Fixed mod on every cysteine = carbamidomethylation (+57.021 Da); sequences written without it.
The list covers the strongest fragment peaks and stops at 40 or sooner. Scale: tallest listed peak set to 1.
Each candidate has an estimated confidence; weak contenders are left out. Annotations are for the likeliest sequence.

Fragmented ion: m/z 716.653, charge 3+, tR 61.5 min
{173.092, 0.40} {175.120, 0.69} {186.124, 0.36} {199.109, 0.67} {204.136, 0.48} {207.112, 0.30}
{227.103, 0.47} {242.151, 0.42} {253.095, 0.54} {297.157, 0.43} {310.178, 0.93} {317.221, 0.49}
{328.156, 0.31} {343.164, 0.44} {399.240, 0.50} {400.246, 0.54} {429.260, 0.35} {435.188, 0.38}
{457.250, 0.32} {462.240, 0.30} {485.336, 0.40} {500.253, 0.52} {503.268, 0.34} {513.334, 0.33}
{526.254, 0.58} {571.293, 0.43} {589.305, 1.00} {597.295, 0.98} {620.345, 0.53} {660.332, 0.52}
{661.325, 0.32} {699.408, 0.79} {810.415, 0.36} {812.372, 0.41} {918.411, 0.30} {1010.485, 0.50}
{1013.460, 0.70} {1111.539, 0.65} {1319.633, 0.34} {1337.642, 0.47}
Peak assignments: [(310.178, "y2"), (526.254, "y4"), (597.295, "y5"), (810.415, "y7"), (1010.485, "y9"), (1111.539, "y10"), (1337.642, "y12"), (462.240, "b5"), (1319.633, "y12-H2O"), (328.156, "internal PET"), (343.164, "internal ENV")]
Candidate: AAYGVDSM(+15.99)PETAENVATDYK (0.90)
Elemental formula: C91H138N22O36S; Theoretical neutral mass: 2146.9365 Da; Explained intensity: 29%; Organism: Cupriavidus metallidurans; Measured neutral mass: 2146.937 Da; Stretches of unproven order: A1-V5, D6-M8, P9-E10, A12-E13, N14-V15, T17-D18, Y19-K20

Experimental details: The sample derives from Cupriavidus metallidurans CH34. Experimental condition: medium: Tris-buffered mineral salt medium with sodium gluconate. For digestion, trypsin was used. Measured on Orbitrap Exploris 480 (HCD).